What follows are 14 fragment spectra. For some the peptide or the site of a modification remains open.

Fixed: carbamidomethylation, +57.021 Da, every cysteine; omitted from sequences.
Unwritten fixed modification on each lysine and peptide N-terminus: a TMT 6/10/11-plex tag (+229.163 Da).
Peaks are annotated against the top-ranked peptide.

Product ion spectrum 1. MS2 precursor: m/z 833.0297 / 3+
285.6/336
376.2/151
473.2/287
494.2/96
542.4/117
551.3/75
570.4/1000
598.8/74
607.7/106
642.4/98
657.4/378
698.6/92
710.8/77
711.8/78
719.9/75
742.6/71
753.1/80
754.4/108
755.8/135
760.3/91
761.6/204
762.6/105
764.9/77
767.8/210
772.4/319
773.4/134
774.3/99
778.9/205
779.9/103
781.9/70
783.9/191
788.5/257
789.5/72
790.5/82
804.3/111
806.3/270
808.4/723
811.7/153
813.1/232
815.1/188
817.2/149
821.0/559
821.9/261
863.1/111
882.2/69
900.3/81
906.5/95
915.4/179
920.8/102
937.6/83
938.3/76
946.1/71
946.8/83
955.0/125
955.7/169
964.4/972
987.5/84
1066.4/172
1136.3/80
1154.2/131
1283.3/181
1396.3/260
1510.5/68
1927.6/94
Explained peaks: {"376.2": "y1 +K", "473.2": "y2 +P", "570.4": "y3 +P", "285.6": "y3++", "657.4": "y4 +S", "772.4": "y5 +D", "900.3": "y6 +Q", "987.5": "y7 +S", "494.2": "y7++", "551.3": "y8++ +N", "607.7": "y9++ +L", "1154.2": "b8", "1283.3": "b9 +E", "642.4": "b9++", "1396.3": "b10 +L", "698.6": "b10++", "1510.5": "b11 +N", "755.8": "b11++", "863.1": "b13++ +SQ", "920.8": "b14++ +D", "1927.6": "b15 +S", "964.4": "b15++", "754.4": "y5-H2O", "598.8": "y9-H2O++", "1136.3": "b8-H2O", "790.5": "b12-H2O++", "915.4": "b15-H3PO4++", "773.4": "y5 isotope"}
Likeliest peptide: SAS[+79.9663]S[+79.9663]DTSEELNSQDSPPK
Match probability: 30%
Close rivals: SAS[+79.9663]SDTS[+79.9663]EELNSQDSPPK (15%); SASS[+79.9663]DTS[+79.9663]EELNSQDSPPK (15%); SAS[+79.9663]SDT[+79.9663]SEELNSQDSPPK (10%); something else (30%)
Localization is not certain.
Neutral mass: 2496.067 Da

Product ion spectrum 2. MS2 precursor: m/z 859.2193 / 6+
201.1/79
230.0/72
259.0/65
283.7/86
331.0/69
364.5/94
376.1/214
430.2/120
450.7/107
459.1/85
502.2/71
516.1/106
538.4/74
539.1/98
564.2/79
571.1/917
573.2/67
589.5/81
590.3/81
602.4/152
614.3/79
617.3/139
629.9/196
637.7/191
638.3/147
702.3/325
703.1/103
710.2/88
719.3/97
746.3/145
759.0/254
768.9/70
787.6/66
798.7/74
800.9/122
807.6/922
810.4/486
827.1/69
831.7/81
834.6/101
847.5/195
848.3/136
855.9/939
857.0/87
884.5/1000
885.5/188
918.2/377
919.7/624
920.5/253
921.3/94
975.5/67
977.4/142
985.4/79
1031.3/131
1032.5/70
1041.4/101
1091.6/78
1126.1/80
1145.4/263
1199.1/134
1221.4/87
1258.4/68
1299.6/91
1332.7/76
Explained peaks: {"376.1": "y1 +K", "430.2": "y5++", "637.7": "y9++", "702.3": "y10++ +E", "759.0": "y11++ +L", "807.6": "y12++ +P", "884.5": "y14++ +GP", "919.7": "y15++ +A", "1041.4": "y17++ +NE", "331.0": "b1 +T", "459.1": "b2 +Q", "230.0": "b2++", "516.1": "b3 +G", "617.3": "b4 +T", "746.3": "b5 +E", "918.2": "b7 +GD", "1031.3": "b8 +L", "1145.4": "b9 +N", "573.2": "b9++", "1258.4": "b10 +L", "629.9": "b10++", "1332.7": "b22++", "602.4": "y3 or y8++", "1032.5": "b8 isotope"}
Likeliest peptide: TQGTEGDLNLEQGSREGS[+79.9663]ES[+79.9663]QAEEM[+15.9949]NEAGPPLEANTETRPEK
Match probability: 35%
Close rivals: TQGTEGDLNLEQGS[+79.9663]REGSES[+79.9663]QAEEM[+15.9949]NEAGPPLEANTETRPEK (35%); TQGTEGDLNLEQGS[+79.9663]REGS[+79.9663]ESQAEEM[+15.9949]NEAGPPLEANTETRPEK (30%)
Localization is not certain.
Neutral mass: 5149.272 Da

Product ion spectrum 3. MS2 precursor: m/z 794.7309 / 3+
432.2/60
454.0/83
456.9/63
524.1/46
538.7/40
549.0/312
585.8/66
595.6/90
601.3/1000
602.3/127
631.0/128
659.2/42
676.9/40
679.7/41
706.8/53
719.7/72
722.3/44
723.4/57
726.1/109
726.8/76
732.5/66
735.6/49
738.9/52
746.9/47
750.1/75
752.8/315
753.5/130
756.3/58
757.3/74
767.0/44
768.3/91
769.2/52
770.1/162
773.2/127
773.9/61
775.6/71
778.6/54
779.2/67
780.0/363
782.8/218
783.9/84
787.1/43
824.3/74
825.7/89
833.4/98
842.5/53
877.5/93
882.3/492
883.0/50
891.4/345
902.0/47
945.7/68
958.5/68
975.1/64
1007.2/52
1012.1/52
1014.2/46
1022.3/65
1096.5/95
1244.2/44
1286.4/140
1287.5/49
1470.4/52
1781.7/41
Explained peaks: -
Likeliest peptide: no reliable match
Neutral mass: 2381.171 Da

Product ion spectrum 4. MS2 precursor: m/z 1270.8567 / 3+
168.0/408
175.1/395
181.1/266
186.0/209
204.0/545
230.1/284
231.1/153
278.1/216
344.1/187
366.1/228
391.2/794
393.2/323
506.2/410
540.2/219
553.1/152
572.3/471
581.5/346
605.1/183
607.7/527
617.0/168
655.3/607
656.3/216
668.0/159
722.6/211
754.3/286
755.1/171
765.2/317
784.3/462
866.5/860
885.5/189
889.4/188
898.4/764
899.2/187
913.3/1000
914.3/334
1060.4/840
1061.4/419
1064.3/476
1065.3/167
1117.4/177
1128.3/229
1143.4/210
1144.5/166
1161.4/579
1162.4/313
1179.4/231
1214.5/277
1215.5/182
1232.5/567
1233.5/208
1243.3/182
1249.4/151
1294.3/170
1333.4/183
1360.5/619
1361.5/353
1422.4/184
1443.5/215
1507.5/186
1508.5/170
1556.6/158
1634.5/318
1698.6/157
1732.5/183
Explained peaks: {"175.1": "y1 +R", "391.2": "y3 +SE", "506.2": "y4 +D", "605.1": "y5 +V", "765.2": "y6 +C", "1128.3": "y9 +SM[+15.9949]E", "1243.3": "y10 +D", "1698.6": "y14", "898.4": "y15++ +P", "393.2": "b1 +Y", "540.2": "b2 +F", "655.3": "b3 +D", "784.3": "b4 +E", "913.3": "b5 +E", "1060.4": "b6 +F", "1161.4": "b7 +T", "1232.5": "b8 +A", "1360.5": "b9 +Q", "1507.5": "b10 +M[+15.9949]", "754.3": "b10++", "889.4": "y15-H2O++", "1214.5": "b8-H2O", "1143.4": "y19-H2O++ or b7-H2O", "1333.4": "b20-H2O++ or b20-NH3++", "656.3": "b3 isotope", "914.3": "b5 isotope", "1061.4": "b6 isotope", "1162.4": "b7 isotope", "1215.5": "b8-H2O isotope", "1233.5": "b8 isotope", "1361.5": "b9 isotope", "1508.5": "b10 isotope"}
Likeliest peptide: YFDEEFTAQM[+15.9949]ITIT[+79.9663]PPDQDDSM[+15.9949]ECVDSER
Match probability: 80%
Close rivals: YFDEEFTAQM[+15.9949]IT[+79.9663]ITPPDQDDSM[+15.9949]ECVDSER (20%)
Localization is not certain.
Neutral mass: 3809.548 Da

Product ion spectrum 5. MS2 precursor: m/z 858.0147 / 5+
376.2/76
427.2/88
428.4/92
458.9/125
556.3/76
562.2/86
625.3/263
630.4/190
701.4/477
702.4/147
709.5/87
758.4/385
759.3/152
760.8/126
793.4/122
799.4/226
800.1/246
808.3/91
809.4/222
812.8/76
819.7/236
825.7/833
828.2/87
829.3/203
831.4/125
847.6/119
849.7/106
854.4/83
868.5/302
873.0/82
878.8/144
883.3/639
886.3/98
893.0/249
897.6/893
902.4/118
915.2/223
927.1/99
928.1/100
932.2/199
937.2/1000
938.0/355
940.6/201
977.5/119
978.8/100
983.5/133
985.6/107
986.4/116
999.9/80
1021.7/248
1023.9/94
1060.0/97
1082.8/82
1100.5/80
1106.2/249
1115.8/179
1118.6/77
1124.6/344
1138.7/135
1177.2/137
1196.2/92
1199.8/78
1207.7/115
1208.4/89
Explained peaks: -
Likeliest peptide: unknown
Neutral mass: 4285.037 Da

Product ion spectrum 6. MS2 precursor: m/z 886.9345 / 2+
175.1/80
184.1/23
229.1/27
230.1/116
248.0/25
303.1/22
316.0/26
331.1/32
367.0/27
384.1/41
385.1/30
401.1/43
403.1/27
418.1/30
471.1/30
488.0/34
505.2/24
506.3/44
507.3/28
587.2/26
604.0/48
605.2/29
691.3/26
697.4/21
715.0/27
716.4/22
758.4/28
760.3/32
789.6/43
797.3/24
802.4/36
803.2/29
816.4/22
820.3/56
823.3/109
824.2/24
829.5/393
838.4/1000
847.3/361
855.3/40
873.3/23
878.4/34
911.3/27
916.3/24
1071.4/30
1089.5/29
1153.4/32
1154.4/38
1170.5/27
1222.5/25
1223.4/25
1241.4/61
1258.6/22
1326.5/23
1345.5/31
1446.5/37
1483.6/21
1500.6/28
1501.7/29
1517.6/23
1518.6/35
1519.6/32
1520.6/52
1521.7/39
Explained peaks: {"175.1": "y1 +R", "401.1": "y3 +PE", "488.0": "y4 +S", "587.2": "y5 +V", "802.4": "y7 +SQ", "331.1": "b1 +T", "418.1": "b2 +S", "505.2": "b3 +S", "604.0": "b4 +V", "691.3": "b5 +S", "384.1": "y3-NH3", "471.1": "y4-NH3", "697.4": "y6-H2O", "1071.4": "y10-H3PO4", "1170.5": "y11-H3PO4", "760.3": "b6-H3PO4", "873.3": "b7-H3PO4", "1500.6": "b13-H3PO4", "303.1": "a1", "838.4": "precursor-H3PO4++", "1501.7": "b13-H3PO4 isotope"}
Likeliest peptide: TSSVSS[+79.9663]ISQVSPER
Match probability: 80%
Close rivals: TSSVS[+79.9663]SISQVSPER (10%); TSSVSSIS[+79.9663]QVSPER (5%)
Localization is not certain.
Neutral mass: 1771.854 Da

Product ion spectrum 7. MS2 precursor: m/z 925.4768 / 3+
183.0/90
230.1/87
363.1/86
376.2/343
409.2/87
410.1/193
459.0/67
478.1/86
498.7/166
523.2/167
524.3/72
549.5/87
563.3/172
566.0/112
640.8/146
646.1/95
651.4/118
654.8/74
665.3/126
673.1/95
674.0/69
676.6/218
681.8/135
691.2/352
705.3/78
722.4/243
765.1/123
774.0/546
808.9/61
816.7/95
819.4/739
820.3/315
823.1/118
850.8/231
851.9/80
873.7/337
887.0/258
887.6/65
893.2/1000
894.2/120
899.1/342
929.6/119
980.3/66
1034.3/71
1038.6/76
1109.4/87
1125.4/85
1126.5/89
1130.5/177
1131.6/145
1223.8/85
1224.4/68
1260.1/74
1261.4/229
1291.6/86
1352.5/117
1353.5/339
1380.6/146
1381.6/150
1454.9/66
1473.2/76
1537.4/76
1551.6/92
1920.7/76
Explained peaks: {"376.2": "y1 +K", "523.2": "y2 +F", "651.4": "y3 +Q", "722.4": "y4 +A", "819.4": "y5 +P", "410.1": "y5++", "1130.5": "y8 +PTL", "566.0": "y8++", "498.7": "b7++", "1125.4": "b8 +E", "563.3": "b8++", "1380.6": "b11 +PSA", "691.2": "b11++", "823.1": "b13++ +PS[+79.9663]", "1126.5": "b19++", "705.3": "y4-NH3", "1291.6": "b10-H2O", "681.8": "b11-H2O++", "774.0": "b13-H3PO4++", "929.6": "b16-H3PO4++", "893.2": "precursor-H3PO4+++", "524.3": "y2 isotope", "820.3": "y5 isotope", "1131.6": "y8 isotope", "1381.6": "b11 isotope"}
Likeliest peptide: EASRPPEEPSAPS[+79.9663]PTLPAQFK
Match probability: 90%
Close rivals: EASRPPEEPS[+79.9663]APSPTLPAQFK (5%)
Localization is not certain.
Explained intensity: 55% | Neutral mass: 2773.409 Da

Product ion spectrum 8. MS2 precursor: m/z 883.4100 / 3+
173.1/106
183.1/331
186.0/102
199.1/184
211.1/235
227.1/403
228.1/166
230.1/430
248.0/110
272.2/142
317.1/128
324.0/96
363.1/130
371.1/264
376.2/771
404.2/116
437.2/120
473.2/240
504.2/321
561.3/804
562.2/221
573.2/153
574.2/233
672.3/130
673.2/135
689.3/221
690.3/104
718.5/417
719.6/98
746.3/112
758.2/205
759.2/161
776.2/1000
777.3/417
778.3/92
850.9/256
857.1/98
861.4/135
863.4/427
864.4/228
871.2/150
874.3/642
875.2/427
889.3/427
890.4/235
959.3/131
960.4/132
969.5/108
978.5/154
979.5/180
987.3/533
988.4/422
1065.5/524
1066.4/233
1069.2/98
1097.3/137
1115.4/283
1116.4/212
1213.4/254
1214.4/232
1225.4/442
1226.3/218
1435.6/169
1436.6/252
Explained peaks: {"376.2": "y1 +K", "504.2": "y2 +Q", "561.3": "y3 +G", "689.3": "y4 +Q", "863.4": "y6 +SS", "978.5": "y7 +D", "1065.5": "y8 +S", "1225.4": "y9 +C", "1435.6": "y11 +PL", "718.5": "y11++", "317.1": "b1 +S", "404.2": "b2 +S", "874.3": "b6", "987.3": "b7 +I", "1213.4": "b9 +PE", "960.4": "y7-H2O", "473.2": "b3-H3PO4", "574.2": "b4-H3PO4", "889.3": "b7-H3PO4", "1115.4": "b9-H3PO4", "959.3": "a7", "672.3": "y4-NH3 or b4", "776.2": "y5 or b6-H3PO4", "850.9": "precursor-H3PO4+++", "562.2": "y3 isotope", "690.3": "y4 isotope", "864.4": "y6 isotope", "875.2": "b6 isotope", "890.4": "b7-H3PO4 isotope", "988.4": "b7 isotope", "1116.4": "b9-H3PO4 isotope", "1214.4": "b9 isotope", "1226.3": "y9 isotope"}
Likeliest peptide: SSS[+79.9663]TSDIPEPLCSDSSQGQK
Match probability: 40%
Close rivals: SSSTS[+79.9663]DIPEPLCSDSSQGQK (35%); SS[+79.9663]STSDIPEPLCSDSSQGQK (15%)
Localization is not certain.
Neutral mass: 2647.208 Da

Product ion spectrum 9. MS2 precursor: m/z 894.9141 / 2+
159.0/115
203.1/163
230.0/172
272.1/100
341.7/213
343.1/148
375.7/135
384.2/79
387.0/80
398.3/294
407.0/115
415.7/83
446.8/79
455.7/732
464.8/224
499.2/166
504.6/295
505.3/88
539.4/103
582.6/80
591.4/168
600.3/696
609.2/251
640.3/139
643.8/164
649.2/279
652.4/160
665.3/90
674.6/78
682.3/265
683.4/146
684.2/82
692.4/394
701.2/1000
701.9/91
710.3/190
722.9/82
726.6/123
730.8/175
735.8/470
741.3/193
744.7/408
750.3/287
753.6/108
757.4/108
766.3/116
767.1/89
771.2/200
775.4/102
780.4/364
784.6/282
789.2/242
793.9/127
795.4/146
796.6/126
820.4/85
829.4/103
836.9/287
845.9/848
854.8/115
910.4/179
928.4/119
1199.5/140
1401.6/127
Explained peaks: {"203.1": "y2 +AL", "343.1": "b1 +L", "499.2": "b2 +R", "780.4": "b4 +NS[+79.9663]", "387.0": "y4-H2O", "674.6": "y13-H3PO4++", "682.3": "b4-H3PO4", "795.4": "b5-H3PO4", "910.4": "b6-H3PO4", "1199.5": "b9-H3PO4", "600.3": "b9-H3PO4++", "643.8": "b10-H3PO4++", "1401.6": "b11-H3PO4", "701.2": "b11-H3PO4++", "744.7": "b12-H3PO4++", "845.9": "precursor-H3PO4++", "683.4": "b4-H3PO4 isotope"}
Likeliest peptide: LRNS[+79.9663]LDSSDSDSAL
Match probability: 50%
Close rivals: LRNSLDSS[+79.9663]DSDSAL (30%); LRNSLDS[+79.9663]SDSDSAL (15%)
Localization is not certain.
Neutral mass: 1787.814 Da

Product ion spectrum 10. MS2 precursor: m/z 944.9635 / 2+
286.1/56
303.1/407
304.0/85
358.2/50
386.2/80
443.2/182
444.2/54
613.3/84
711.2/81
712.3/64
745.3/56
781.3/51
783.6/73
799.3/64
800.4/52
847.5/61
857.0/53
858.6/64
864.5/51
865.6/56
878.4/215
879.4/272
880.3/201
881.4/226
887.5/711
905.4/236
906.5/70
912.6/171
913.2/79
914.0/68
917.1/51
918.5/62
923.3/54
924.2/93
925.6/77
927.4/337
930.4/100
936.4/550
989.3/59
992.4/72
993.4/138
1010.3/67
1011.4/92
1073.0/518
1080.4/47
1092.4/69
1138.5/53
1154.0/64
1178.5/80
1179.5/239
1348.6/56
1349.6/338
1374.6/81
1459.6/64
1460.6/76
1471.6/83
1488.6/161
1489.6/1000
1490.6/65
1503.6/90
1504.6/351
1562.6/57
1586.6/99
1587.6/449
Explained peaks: -
Likeliest peptide: no peptide assigned
Neutral mass: 1887.912 Da

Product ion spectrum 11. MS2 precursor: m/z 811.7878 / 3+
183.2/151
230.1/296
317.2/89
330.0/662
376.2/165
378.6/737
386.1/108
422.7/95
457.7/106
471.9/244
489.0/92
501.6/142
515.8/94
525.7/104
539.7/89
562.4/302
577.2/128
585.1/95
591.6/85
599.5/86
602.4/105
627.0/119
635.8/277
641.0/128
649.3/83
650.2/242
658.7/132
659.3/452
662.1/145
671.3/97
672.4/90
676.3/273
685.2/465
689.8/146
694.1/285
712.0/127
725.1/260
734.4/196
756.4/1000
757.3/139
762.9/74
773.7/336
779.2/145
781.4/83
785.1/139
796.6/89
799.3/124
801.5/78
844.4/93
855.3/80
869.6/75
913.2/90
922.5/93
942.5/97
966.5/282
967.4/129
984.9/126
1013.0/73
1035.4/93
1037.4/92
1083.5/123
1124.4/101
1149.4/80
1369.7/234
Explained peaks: {"376.2": "y1 +K", "562.4": "y2 +W", "659.3": "y3 +P", "330.0": "y3++", "756.4": "y4 +P", "378.6": "y4++", "869.6": "y5 +L", "966.5": "y6 +P", "627.0": "y10++", "317.2": "b1 +S", "585.1": "b3 +S[+79.9663]T", "942.5": "b4 +K", "471.9": "b4++", "386.1": "b2-H3PO4", "844.4": "b4-H3PO4", "422.7": "b4-H3PO4++", "599.5": "b9-H3PO4++", "1369.7": "b11-H3PO4", "685.2": "b11-H3PO4++", "734.4": "b11++ or b12-H3PO4++", "779.2": "precursor-H3PO4+++", "757.3": "y4 isotope", "967.4": "y6 isotope"}
Likeliest peptide: SS[+79.9663]TKPAAGGTAPLPPWK
Match probability: 85%
Close rivals: SST[+79.9663]KPAAGGTAPLPPWK (5%); S[+79.9663]STKPAAGGTAPLPPWK (5%)
Localization is not certain.
Explained intensity: 52% | Neutral mass: 2432.342 Da

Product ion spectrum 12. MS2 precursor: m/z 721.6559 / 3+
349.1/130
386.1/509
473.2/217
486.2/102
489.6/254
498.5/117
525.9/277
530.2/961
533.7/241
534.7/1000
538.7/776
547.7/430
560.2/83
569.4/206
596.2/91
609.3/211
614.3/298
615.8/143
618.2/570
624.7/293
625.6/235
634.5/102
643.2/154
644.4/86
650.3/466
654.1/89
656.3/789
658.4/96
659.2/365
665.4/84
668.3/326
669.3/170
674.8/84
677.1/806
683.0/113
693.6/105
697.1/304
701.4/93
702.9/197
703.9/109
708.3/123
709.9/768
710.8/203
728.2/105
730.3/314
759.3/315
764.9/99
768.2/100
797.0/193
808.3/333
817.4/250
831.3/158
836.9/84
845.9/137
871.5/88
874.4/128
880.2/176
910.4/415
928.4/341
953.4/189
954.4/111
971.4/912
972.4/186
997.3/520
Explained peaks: {"386.1": "y3 +PNR", "473.2": "y4 +S", "530.2": "y5 +G", "643.2": "y6 +I", "730.3": "y7 +S", "817.4": "y8 +S", "874.4": "y9 +G", "971.4": "y10 +P", "486.2": "y10++", "534.7": "y11++ +P", "618.2": "y12++ +S[+79.9663]", "674.8": "y13++ +I", "728.2": "b4", "928.4": "b6 +SI", "845.9": "b14++", "569.4": "y12-H3PO4++", "910.4": "b6-H2O", "997.3": "b7-H3PO4", "596.2": "b9-H3PO4++", "624.7": "b10-H3PO4++", "668.3": "b11-H3PO4++", "768.2": "b13-H3PO4++", "808.3": "b13-H2O++", "797.0": "b14-H3PO4++", "972.4": "y10 isotope"}
Likeliest peptide: TS[+79.9663]ETSIS[+79.9663]PPGSSIGSPNR
Match probability: 70%
Close rivals: T[+79.9663]SETSIS[+79.9663]PPGSSIGSPNR (20%); TSET[+79.9663]SIS[+79.9663]PPGSSIGSPNR (5%)
Localization is not certain.
Neutral mass: 2161.946 Da

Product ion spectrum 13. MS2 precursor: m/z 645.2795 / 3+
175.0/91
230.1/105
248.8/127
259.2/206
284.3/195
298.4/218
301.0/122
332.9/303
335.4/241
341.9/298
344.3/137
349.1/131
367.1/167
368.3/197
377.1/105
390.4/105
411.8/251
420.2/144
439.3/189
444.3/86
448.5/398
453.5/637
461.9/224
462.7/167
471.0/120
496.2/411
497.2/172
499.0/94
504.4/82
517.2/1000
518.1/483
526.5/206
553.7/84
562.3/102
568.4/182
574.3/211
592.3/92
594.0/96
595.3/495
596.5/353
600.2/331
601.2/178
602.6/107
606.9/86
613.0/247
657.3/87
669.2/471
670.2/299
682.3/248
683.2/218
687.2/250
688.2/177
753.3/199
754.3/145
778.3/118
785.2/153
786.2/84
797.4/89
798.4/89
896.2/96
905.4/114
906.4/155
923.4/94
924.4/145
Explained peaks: {"349.1": "y3 +SSR", "420.2": "y4 +A", "517.2": "y5 +P", "785.2": "y7 +ST[+79.9663]", "367.1": "b1 +H", "496.2": "b2 +E", "248.8": "b2++", "595.3": "b3 +V", "298.4": "b3++", "682.3": "b4 +S", "341.9": "b4++", "753.3": "b5 +A", "377.1": "b5++", "600.2": "y6-H3PO4", "344.3": "y7-H3PO4++", "411.8": "b6-H3PO4++", "175.0": "y1 or y3++", "613.0": "precursor-H3PO4+++", "497.2": "b2 isotope", "786.2": "y7 isotope"}
Likeliest peptide: HEVSAS[+79.9663]TQST[+79.9663]PASSR
Match probability: 85%
Close rivals: HEVSAS[+79.9663]TQS[+79.9663]TPASSR (5%); HEVSAST[+79.9663]QST[+79.9663]PASSR (5%)
Localization is not certain.
Explained intensity: 38% | Neutral mass: 1932.817 Da

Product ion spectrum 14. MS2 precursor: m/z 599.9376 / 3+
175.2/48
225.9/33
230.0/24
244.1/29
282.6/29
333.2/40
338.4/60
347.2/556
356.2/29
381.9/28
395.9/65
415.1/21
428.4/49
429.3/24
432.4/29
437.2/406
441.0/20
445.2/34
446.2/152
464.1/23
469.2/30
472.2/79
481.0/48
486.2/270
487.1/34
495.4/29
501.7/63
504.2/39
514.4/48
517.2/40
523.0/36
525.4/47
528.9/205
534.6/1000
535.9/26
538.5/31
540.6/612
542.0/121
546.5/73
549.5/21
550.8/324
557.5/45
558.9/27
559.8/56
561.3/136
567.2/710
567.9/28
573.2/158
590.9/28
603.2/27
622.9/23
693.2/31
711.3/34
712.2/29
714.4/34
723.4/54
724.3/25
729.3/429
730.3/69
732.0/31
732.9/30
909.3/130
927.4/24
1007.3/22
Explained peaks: {"175.2": "y1 +R", "1007.3": "y8", "542.0": "b11+++", "711.3": "y6-H3PO4", "909.3": "y8-H3PO4", "347.2": "b4-H3PO4++", "395.9": "b5-H3PO4++", "446.2": "b6-H3PO4++", "558.9": "b8-H3PO4++", "622.9": "b9-H3PO4++", "486.2": "y4-H3PO4 or b6-H2O++", "567.2": "precursor-H3PO4+++"}
Likeliest peptide: TRHS[+79.9663]PTPQQS[+79.9663]NR
Match probability: 85%
Close rivals: TRHS[+79.9663]PT[+79.9663]PQQSNR (10%)
Localization is not certain.
Explained intensity: 31% | Neutral mass: 1796.791 Da

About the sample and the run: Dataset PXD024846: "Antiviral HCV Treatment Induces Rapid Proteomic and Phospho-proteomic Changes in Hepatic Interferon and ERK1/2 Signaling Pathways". Species of origin: Homo sapiens. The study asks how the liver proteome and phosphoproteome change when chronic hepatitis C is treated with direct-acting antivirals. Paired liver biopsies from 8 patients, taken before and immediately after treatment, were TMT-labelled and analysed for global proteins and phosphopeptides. Instrument: Orbitrap Fusion. Expect fragment mass errors of up to 0.5 m/z.